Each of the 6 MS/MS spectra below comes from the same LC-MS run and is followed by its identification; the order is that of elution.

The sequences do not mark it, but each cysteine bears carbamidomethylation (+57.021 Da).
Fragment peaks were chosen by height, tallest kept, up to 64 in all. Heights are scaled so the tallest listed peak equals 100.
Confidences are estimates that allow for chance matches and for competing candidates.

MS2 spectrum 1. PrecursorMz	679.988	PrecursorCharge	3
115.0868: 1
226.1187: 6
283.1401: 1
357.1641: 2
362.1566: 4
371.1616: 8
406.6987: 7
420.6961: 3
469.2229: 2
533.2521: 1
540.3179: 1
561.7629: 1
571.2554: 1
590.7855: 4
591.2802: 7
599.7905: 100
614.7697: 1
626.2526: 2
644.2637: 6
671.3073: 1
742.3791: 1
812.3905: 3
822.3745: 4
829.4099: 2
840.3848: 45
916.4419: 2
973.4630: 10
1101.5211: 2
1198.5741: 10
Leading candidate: ASSHSSSPVPQGSSSDVFFK
Estimated confidence: 90%
Modifications: none
Formula: C88H132N24O32
Peak assignments: y4 = 540.3179 | y6 = 742.3791 | y7 = 829.4099 | y8 = 916.4419 | y9 = 973.4630 | y10 = 1101.5211 | y11 = 1198.5741 | y11²⁺ = 599.7905 | b7 = 644.2637 | b8²⁺ = 371.1616 | b9 = 840.3848 | b9²⁺ = 420.6961 | b10²⁺ = 469.2229 | b11²⁺ = 533.2521 | b12²⁺ = 561.7629 | y7-NH3 = 812.3905 | y7-NH3²⁺ = 406.6987 | y11-H2O²⁺ = 590.7855 | y11-NH3²⁺ = 591.2802 | b7-H2O = 626.2526 | b8-H2O²⁺ = 362.1566 | b9-H2O = 822.3745 | internal PQ = 226.1187 | internal PQG = 283.1401

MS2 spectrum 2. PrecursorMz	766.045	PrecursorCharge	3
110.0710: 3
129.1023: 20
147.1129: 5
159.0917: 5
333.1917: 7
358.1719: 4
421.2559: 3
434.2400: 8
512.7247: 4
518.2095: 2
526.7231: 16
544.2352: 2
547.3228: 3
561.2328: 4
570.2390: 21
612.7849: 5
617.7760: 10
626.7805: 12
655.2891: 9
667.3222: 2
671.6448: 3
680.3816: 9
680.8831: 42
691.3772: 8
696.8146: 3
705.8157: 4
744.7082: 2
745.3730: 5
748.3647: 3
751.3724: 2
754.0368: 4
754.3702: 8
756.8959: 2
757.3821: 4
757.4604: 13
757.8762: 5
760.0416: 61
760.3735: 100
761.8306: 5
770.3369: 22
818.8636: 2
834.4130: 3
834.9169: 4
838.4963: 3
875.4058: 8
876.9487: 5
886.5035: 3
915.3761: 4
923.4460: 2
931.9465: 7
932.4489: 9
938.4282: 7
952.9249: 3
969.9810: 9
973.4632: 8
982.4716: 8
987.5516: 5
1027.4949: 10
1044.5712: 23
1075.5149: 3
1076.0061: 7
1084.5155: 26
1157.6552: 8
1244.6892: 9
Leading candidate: KNDGENQEHSLGTEPIITWK
Estimated confidence: 99%
Modifications: none
Formula: C99H154N28O35
Peak assignments: y1 = 147.1129 | y2 = 333.1917 | y3 = 434.2400 | y4 = 547.3228 | y6 = 757.4604 | y7 = 886.5035 | y8 = 987.5516 | y9 = 1044.5712 | y10 = 1157.6552 | y11 = 1244.6892 | y12²⁺ = 691.3772 | y15²⁺ = 876.9487 | y17²⁺ = 969.9810 | y18²⁺ = 1027.4949 | y19²⁺ = 1084.5155 | b3 = 358.1719 | b5 = 544.2352 | b8 = 915.3761 | b9²⁺ = 526.7231 | b10²⁺ = 570.2390 | b11²⁺ = 626.7805 | b12²⁺ = 655.2891 | b13²⁺ = 705.8157 | b14²⁺ = 770.3369 | b15²⁺ = 818.8636 | b16²⁺ = 875.4058 | b17²⁺ = 931.9465 | b18²⁺ = 982.4716 | b19²⁺ = 1075.5149 | y1-H2O = 129.1023 | y19-NH3²⁺ = 1076.0061 | b9-NH3²⁺ = 518.2095 | b10-H2O²⁺ = 561.2328 | b11-H2O²⁺ = 617.7760 | b13-H2O²⁺ = 696.8146 | b14-NH3²⁺ = 761.8306 | b18-H2O²⁺ = 973.4632 | prec-H2O³⁺ = 760.0416 | prec-NH3³⁺ = 760.3735 | imm H = 110.0710 | imm W = 159.0917 | b17²⁺ iso1 = 932.4489

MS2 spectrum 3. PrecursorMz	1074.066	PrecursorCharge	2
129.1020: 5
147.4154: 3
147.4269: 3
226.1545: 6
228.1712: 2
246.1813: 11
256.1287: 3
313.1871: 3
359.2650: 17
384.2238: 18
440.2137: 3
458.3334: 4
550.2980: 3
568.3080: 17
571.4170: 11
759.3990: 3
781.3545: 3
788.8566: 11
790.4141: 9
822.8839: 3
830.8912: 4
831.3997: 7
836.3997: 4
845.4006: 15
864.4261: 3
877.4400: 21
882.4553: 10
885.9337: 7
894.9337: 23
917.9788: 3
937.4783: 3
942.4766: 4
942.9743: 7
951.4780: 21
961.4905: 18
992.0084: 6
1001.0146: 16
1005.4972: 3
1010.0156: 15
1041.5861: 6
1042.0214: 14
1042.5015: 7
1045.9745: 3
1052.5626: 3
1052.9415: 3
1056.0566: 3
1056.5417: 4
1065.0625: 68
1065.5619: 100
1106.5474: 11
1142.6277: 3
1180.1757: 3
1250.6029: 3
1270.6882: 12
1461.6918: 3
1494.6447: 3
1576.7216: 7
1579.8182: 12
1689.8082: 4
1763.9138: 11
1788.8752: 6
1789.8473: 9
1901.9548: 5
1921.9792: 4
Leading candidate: KPSAPSPPDQTPEEDLVIVK
Estimated confidence: 99%
Modifications: none
Formula: C95H155N23O33
Peak assignments: y2 = 246.1813 | y3 = 359.2650 | y4 = 458.3334 | y5 = 571.4170 | y9 = 1041.5861 | y10 = 1142.6277 | y11 = 1270.6882 | y14 = 1579.8182 | y14²⁺ = 790.4141 | y16 = 1763.9138 | y16²⁺ = 882.4553 | y17²⁺ = 917.9788 | y18 = 1921.9792 | y18²⁺ = 961.4905 | y19²⁺ = 1010.0156 | b2 = 226.1545 | b3 = 313.1871 | b4 = 384.2238 | b6 = 568.3080 | b9 = 877.4400 | b10 = 1005.4972 | b11 = 1106.5474 | b14 = 1461.6918 | b15 = 1576.7216 | b15²⁺ = 788.8566 | b16 = 1689.8082 | b16²⁺ = 845.4006 | b17 = 1788.8752 | b17²⁺ = 894.9337 | b18 = 1901.9548 | b18²⁺ = 951.4780 | b19²⁺ = 1001.0146 | y1-H2O = 129.1020 | y2-H2O = 228.1712 | b6-H2O = 550.2980 | b16-H2O²⁺ = 836.3997 | b17-H2O²⁺ = 885.9337 | b18-H2O²⁺ = 942.4766 | b19-H2O²⁺ = 992.0084 | prec-H2O²⁺ = 1065.0625 | prec-NH3²⁺ = 1065.5619 | internal PSA = 256.1287 | internal PSAPS = 440.2137 | b18-H2O²⁺ iso1 = 942.9743

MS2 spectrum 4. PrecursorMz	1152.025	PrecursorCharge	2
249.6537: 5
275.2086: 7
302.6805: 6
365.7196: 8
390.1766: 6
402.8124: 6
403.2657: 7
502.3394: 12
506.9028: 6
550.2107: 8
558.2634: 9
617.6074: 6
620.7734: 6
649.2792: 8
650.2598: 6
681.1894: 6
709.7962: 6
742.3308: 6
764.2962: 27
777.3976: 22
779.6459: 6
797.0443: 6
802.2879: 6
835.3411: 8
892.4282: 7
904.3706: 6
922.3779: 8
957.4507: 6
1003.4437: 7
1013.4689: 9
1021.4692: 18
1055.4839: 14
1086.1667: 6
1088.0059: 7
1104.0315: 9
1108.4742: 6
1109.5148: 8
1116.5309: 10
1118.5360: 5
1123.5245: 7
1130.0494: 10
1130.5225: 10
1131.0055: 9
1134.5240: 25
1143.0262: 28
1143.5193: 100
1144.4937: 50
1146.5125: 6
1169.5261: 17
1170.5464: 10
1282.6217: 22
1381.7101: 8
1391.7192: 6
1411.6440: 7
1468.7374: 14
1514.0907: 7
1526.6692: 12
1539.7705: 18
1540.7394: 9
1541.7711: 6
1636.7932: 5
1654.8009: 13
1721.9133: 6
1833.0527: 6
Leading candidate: NFQCVDASVLNYDCDVQKK
Estimated confidence: 99%
Modifications: only the fixed ones
Formula: C97H151N27O34S2
Peak assignments: y2 = 275.2086 | y3 = 403.2657 | y4 = 502.3394 | y6 = 777.3976 | y7 = 892.4282 | y8 = 1055.4839 | y9 = 1169.5261 | y10 = 1282.6217 | y11 = 1381.7101 | y12 = 1468.7374 | y13 = 1539.7705 | y14 = 1654.8009 | y16²⁺ = 957.4507 | y17²⁺ = 1021.4692 | b3 = 390.1766 | b4 = 550.2107 | b5 = 649.2792 | b6 = 764.2962 | b7 = 835.3411 | b8 = 922.3779 | b10 = 1134.5240 | b12 = 1411.6440 | b13 = 1526.6692 | y14-H2O = 1636.7932 | b8-H2O = 904.3706 | b9-H2O = 1003.4437 | b10-H2O = 1116.5309 | prec-H2O²⁺ = 1143.0262 | prec-NH3²⁺ = 1143.5193

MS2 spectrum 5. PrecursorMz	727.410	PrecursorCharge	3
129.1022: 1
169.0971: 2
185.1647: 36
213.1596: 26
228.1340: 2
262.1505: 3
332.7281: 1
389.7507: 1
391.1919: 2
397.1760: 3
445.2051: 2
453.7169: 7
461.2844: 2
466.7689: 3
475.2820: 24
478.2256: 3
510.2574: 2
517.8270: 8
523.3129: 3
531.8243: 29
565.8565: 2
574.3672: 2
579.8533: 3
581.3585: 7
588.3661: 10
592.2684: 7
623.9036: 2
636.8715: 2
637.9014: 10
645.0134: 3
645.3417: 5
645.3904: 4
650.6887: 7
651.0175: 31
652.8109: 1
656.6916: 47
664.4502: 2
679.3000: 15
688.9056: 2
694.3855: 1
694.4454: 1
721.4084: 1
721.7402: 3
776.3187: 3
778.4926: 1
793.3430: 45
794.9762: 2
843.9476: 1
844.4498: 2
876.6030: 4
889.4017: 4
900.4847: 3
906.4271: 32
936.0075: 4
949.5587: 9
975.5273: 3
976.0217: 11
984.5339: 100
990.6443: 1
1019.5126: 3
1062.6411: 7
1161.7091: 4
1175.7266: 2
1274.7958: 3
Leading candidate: VLPALRILNGNILNSNSESR
Estimated confidence: 99%
Modifications: none
Formula: C93H162N30O30
Peak assignments: y2 = 262.1505 | y3 = 391.1919 | y4 = 478.2256 | y5 = 592.2684 | y6 = 679.3000 | y7 = 793.3430 | y7²⁺ = 397.1760 | y8 = 906.4271 | y8²⁺ = 453.7169 | y9 = 1019.5126 | y9²⁺ = 510.2574 | y12²⁺ = 652.8109 | y15²⁺ = 843.9476 | y16²⁺ = 900.4847 | y17²⁺ = 936.0075 | y18²⁺ = 984.5339 | y18³⁺ = 656.6916 | y19³⁺ = 694.3855 | b2 = 213.1596 | b8 = 876.6030 | b9 = 990.6443 | b11 = 1161.7091 | b11²⁺ = 581.3585 | b12 = 1274.7958 | b12²⁺ = 637.9014 | b13²⁺ = 694.4454 | b15²⁺ = 794.9762 | y7-NH3 = 776.3187 | y8-NH3 = 889.4017 | y8-NH3²⁺ = 445.2051 | y18-H2O²⁺ = 975.5273 | y18-NH3²⁺ = 976.0217 | a2 = 185.1647 | prec-H2O³⁺ = 721.4084 | prec-NH3³⁺ = 721.7402 | internal PA = 169.0971 | internal LN = 228.1340 | internal PALRIL = 664.4502 | y15²⁺ iso1 = 844.4498

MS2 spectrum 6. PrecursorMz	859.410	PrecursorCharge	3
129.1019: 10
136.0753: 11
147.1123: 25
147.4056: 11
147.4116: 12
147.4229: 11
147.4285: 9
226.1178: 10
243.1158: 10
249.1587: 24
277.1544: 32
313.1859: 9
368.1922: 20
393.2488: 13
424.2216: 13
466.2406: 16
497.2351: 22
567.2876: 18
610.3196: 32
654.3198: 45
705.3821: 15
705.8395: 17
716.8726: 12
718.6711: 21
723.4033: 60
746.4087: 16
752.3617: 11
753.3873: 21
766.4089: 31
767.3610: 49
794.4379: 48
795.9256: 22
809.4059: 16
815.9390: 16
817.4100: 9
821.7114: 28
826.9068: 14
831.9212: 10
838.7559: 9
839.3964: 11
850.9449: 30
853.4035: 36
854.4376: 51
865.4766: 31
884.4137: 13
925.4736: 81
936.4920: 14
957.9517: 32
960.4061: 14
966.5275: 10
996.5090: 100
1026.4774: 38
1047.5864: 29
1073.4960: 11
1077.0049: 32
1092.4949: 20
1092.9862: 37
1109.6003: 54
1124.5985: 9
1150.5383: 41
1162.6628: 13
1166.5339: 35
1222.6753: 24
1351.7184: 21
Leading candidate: LYFTHFDLELSHLCEYDFVK
Estimated confidence: 99%
Modifications: only the fixed ones
Formula: C122H170N26O34S
Peak assignments: y1 = 147.1123 | y3 = 393.2488 | y7 = 960.4061 | y8 = 1073.4960 | y11²⁺ = 705.8395 | y13²⁺ = 826.9068 | y14²⁺ = 884.4137 | y15²⁺ = 957.9517 | y16²⁺ = 1026.4774 | y17²⁺ = 1077.0049 | y18²⁺ = 1150.5383 | y18³⁺ = 767.3610 | y19³⁺ = 821.7114 | b2 = 277.1544 | b3 = 424.2216 | b6 = 809.4059 | b9 = 1166.5339 | b12²⁺ = 752.3617 | b17²⁺ = 1092.4949 | y1-H2O = 129.1019 | y5-NH3 = 654.3198 | a2 = 249.1587 | prec-H2O³⁺ = 853.4035 | imm Y = 136.0753

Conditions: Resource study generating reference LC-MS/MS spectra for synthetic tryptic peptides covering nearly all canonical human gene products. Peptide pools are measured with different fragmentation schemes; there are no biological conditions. Fragmentation mode: HCD. Source: synthetic peptides.